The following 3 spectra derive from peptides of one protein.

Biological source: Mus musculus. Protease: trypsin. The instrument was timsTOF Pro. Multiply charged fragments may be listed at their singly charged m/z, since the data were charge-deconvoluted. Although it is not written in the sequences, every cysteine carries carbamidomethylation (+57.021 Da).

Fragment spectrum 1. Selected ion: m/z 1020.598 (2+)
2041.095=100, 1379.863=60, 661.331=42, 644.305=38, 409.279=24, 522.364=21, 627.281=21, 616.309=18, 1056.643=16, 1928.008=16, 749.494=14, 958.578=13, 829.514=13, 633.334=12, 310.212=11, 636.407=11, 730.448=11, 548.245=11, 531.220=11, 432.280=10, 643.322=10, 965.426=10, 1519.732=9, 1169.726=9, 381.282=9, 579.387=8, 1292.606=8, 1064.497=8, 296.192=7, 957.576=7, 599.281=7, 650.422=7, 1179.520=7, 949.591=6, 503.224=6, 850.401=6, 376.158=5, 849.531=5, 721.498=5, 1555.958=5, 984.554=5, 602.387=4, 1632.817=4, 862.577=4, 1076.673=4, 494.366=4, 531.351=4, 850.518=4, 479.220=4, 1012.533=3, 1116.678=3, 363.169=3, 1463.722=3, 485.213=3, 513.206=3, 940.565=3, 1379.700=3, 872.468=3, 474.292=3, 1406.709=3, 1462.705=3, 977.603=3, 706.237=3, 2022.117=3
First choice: ATFNNLPLLVQVQAVSVVK, very high, 99%
Marked peaks: 363.17 is int. TFN, 432.28 is y4, 531.22 is b5-NH3, 531.35 is y5, 548.25 is b5, 602.39 is y6, 633.33 is a6, 643.32 is b6-H2O, 644.31 is b6-NH3, 650.42 is int. PLLVQV, 661.33 is b6, 730.45 is y7, 829.51 is y8, 957.58 is y9, 984.55 is b9, 1056.64 is y10, 1169.73 is y11, 1379.86 is y13

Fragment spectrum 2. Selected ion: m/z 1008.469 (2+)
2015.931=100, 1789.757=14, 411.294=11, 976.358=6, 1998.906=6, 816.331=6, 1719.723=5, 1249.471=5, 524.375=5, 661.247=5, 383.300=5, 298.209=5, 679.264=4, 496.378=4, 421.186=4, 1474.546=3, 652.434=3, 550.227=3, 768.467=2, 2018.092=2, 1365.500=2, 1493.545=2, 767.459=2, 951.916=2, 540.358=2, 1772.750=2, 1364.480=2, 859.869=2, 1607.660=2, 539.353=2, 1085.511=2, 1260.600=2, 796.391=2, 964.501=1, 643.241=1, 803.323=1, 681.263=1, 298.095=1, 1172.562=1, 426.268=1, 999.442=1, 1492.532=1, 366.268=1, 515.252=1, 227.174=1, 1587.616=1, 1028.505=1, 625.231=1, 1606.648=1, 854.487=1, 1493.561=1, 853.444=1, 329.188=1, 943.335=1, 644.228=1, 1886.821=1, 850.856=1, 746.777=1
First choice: LLALLQDSWCHEENCK, very high, 99%
Marked peaks: 227.17 is b2, 298.21 is b3, 383.30 is a4, 411.29 is b4, 421.19 is y3, 426.27 is int. ALLQ, 524.38 is b5, 550.23 is y4, 625.23 is y9²⁺, 652.43 is b6, 661.25 is y5-H2O, 679.26 is y5, 746.78 is y11²⁺, 767.46 is b7, 803.32 is y12²⁺, 816.33 is y6, 850.86 is y13-H2O²⁺, 854.49 is b8, 859.87 is y13²⁺, 951.92 is y15²⁺, 976.36 is y7, 999.44 is p-H2O²⁺, 1249.47 is y9, 1364.48 is y10, 1474.55 is y11-H2O, 1492.53 is y11, 1587.62 is y12-H2O, 1772.75 is y14-NH3, 1789.76 is y14

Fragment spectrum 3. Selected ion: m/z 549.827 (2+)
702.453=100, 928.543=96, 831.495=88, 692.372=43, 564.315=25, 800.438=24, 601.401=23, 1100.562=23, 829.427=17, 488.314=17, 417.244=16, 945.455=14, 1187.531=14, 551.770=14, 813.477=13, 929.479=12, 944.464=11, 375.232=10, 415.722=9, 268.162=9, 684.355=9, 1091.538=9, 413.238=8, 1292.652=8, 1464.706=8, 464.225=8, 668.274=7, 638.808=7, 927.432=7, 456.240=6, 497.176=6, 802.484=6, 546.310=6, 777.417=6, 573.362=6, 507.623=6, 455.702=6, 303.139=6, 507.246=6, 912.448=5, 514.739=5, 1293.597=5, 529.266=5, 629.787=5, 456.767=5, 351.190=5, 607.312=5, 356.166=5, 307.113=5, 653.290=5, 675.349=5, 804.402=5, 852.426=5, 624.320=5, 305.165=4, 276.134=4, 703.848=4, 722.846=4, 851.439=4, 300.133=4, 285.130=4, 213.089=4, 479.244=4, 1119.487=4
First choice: AVPETLLSLR, very high, 99%
Marked peaks: 268.16 is b3, 375.23 is y3, 488.31 is y4, 601.40 is y5, 702.45 is y6, 813.48 is y7-H2O, 831.50 is y7, 928.54 is y8

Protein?
Prominin-2 (Prom2, Q3UUY6).

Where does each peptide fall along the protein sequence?
AVPETLLSLR (189-198), LLALLQDSWCHEENCK (294-309), ATFNNLPLLVQVQAVSVVK (354-372).

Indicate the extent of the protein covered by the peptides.
Coverage 5% (45/835 residues).